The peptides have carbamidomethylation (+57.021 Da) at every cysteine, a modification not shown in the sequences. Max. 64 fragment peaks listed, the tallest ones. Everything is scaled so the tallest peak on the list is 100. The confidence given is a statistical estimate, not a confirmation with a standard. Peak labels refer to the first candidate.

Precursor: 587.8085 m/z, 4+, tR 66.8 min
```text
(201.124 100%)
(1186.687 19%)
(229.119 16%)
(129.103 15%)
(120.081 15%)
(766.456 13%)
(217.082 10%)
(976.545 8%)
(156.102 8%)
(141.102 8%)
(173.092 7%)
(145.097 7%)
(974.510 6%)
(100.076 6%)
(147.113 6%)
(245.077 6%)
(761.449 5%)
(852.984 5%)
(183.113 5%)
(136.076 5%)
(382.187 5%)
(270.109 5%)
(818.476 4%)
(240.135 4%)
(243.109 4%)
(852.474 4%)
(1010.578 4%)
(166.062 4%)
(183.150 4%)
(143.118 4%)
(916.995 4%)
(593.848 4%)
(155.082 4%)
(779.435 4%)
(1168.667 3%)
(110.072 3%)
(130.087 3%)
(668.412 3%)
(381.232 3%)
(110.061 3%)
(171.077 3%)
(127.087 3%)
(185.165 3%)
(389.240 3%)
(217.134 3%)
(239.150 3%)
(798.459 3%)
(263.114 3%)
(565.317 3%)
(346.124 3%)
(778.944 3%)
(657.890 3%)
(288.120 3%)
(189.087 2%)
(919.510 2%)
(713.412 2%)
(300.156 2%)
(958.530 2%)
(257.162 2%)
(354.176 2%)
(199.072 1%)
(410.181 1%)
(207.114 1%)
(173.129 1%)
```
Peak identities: 147.113 -> y1 +K, 389.240 -> y3 +LE, 761.449 -> y6 +PFK, 381.232 -> y6++, 818.476 -> y7 +G, 919.510 -> y8 +T, 976.545 -> y9 +G, 1186.687 -> y11 +PI, 593.848 -> y11++, 657.890 -> y12++ +K, 778.944 -> y14++ +NQ, 852.474 -> y15++ +F, 916.995 -> y16++ +E, 974.510 -> y17++ +D, 229.119 -> b2 +DI, 300.156 -> b3 +A, 129.103 -> y1-H2O, 130.087 -> y1-NH3, 958.530 -> y9-H2O, 1168.667 -> y11-H2O, 713.412 -> y13-NH3++, 201.124 -> a2, 127.087 -> GP-CO internal, 145.097 -> AT-CO internal, 155.082 -> GP internal, 173.092 -> AT internal, 189.087 -> TD-CO internal, 199.072 -> TD-H2O internal, 217.082 -> TD internal, 243.109 -> NQ internal, 245.077 -> DE internal, 257.162 -> QK internal, 270.109 -> ATD-H2O internal, 288.120 -> ATD internal, 346.124 -> TDE internal, 120.081 -> imm(F)
Shortlist:
- DIATDEFNQKPIGTGPFKLEK [99%]
Molecular formula: C106H166N26O34; Theoretical neutral mass: 2347.2060 Da; Matched intensity: 72%; Taxon: Clostridioides difficile; Precursor neutral mass: 2347.205 Da; Stretches of unproven order: D1-I2, N8-Q9, P11-I12, P16-K18, L19-E20

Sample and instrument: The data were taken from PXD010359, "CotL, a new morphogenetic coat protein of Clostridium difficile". The sample under study is from Clostridioides difficile 630. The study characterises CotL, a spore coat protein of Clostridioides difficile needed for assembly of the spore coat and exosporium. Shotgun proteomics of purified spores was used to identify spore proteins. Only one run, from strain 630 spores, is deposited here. The sample: strain: 630; material: spores; extract: total spore proteins, urea 8 M. The protease used was trypsin. MS2 spectra: HCD, acquired on Q Exactive HF.